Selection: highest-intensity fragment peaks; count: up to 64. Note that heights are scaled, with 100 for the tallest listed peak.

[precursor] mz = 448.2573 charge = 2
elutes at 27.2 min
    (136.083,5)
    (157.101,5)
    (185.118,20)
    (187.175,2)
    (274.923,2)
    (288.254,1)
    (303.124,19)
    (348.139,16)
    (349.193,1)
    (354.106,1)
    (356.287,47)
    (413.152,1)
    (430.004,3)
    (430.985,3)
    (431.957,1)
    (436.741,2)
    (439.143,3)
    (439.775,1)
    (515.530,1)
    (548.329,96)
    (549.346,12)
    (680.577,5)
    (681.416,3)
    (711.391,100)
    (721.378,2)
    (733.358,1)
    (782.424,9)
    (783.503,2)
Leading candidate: IAYPLYR
Confidence: favoured
Precursor neutral mass: 894.500 Da
Annotation: 548.329 [y4], 711.391 [y5], 782.424 [y6], 721.378 [b6]

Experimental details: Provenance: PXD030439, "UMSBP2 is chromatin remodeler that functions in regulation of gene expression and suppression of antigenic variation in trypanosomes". In terms of species, the sample is from Trypanosoma brucei. Experimental condition: material: cell lysate; treatment: affinity pull-down with TbUMSBP2 bait; extract: high-salt eluate, SDS-PAGE gel band, tryptic digest. Proteins were cut into peptides with trypsin. The fragmentation method was CID, and the measurements were made on LTQ Orbitrap.